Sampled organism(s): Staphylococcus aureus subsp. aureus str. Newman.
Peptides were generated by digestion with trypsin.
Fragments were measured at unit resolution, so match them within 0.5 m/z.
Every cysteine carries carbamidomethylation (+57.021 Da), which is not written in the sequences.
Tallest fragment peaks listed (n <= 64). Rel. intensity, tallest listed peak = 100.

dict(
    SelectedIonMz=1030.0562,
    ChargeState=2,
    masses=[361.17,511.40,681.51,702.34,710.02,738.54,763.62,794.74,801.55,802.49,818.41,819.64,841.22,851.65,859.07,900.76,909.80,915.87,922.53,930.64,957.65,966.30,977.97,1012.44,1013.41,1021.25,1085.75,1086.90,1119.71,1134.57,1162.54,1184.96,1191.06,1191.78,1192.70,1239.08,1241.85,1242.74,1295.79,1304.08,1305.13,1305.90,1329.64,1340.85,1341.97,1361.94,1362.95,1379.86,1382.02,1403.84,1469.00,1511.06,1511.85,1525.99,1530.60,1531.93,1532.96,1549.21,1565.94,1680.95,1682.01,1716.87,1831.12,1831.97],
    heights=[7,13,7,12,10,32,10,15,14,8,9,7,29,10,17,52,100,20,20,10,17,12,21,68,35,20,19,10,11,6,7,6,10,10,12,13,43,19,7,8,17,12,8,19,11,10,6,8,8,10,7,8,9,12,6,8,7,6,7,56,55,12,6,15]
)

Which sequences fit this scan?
{"QLHPNEVGVYALGGLGEIGK(+8.01)": "99%"}

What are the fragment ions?
361.17  b3-H2O
511.40  y5
681.51  y7
702.34  b6-NH3
738.54  y8
801.55  b7-NH3
802.49  b7-NH3 isotope
818.41  b7
841.22  y17++
851.65  y9
900.76  y18-H2O++
909.80  y18++
922.53  y10
957.65  b9-NH3
966.30  y19++
1021.25  parent-H2O++
1085.75  y11
1086.90  y11 isotope
1119.71  b10-H2O
1184.96  y12
1241.85  y13
1242.74  y13 isotope
1340.85  y14
1341.97  y14 isotope
1531.93  b15-NH3
1532.96  b15-NH3 isotope
1565.94  y16-H2O
1680.95  y17
1682.01  y17 isotope
1716.87  b17-H2O
1831.12  b18-NH3

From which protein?
Ribonuclease J 1 (rnj1, Q99V09), residues 3 to 22.

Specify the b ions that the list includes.
b7.